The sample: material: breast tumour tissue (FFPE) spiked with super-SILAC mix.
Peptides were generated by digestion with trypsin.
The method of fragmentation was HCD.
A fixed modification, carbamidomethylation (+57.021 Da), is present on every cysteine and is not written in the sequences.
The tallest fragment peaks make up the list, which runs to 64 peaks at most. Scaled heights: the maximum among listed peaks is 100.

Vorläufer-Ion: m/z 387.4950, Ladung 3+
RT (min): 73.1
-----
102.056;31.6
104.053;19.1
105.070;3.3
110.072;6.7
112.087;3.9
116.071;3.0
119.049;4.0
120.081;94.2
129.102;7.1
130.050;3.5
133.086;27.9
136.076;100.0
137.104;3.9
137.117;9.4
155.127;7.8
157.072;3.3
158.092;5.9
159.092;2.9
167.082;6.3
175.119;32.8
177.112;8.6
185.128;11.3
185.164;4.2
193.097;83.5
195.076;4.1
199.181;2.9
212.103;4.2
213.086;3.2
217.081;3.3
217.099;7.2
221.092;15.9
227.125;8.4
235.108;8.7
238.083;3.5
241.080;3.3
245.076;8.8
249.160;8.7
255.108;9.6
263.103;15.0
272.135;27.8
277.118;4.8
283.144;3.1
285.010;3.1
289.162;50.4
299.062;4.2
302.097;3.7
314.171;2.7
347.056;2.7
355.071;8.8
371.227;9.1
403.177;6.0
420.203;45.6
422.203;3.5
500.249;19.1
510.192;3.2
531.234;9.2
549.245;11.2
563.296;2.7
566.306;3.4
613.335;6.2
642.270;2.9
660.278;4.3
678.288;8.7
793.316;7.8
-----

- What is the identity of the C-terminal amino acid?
  It is arginine (R).

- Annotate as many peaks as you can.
  175.119 → y1 +R
289.162 → y2 +N
420.203 → y3 +M
549.245 → y4 +E
678.288 → y5 +E
793.316 → y6 +D
221.092 → b2 +GY
158.092 → y1-NH3
272.135 → y2-NH3
403.177 → y3-NH3
531.234 → y4-H2O
660.278 → y5-H2O
193.097 → a2
217.081 → internal DE-CO
235.108 → internal FD-CO
245.076 → internal DE
263.103 → internal FD
102.056 → immonium E
104.053 → immonium M
112.087 → immonium R-NH3
120.081 → immonium F
136.076 → immonium Y

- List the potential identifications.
  GYFDEEMNR - 0.99

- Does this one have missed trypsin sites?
  Zero.

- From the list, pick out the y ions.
  y1, y2, y3, y4, y5 and y6.